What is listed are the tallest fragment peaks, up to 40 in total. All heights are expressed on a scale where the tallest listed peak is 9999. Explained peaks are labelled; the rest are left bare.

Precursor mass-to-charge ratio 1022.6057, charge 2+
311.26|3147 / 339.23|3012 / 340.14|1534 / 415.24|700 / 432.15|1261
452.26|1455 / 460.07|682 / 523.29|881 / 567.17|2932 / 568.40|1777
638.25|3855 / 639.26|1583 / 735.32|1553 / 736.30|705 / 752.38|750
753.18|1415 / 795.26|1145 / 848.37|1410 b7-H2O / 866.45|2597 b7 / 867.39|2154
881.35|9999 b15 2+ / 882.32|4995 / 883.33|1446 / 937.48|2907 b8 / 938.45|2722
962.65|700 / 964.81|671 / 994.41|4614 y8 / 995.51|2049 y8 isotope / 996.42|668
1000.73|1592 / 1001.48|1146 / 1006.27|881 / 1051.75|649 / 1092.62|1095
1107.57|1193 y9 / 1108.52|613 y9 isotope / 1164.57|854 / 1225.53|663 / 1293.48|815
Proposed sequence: LRLLLQEALWPEGKLHK
Probability: 0.50
Measured neutral mass: 2043.197 Da

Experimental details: Species in the dataset: Drosophila melanogaster and Homo sapiens. Conditions of this sample: strain: S2. Protease: trypsin. Analysis was carried out on Orbitrap Fusion. Fragments were measured at unit resolution, so match them within 0.5 m/z.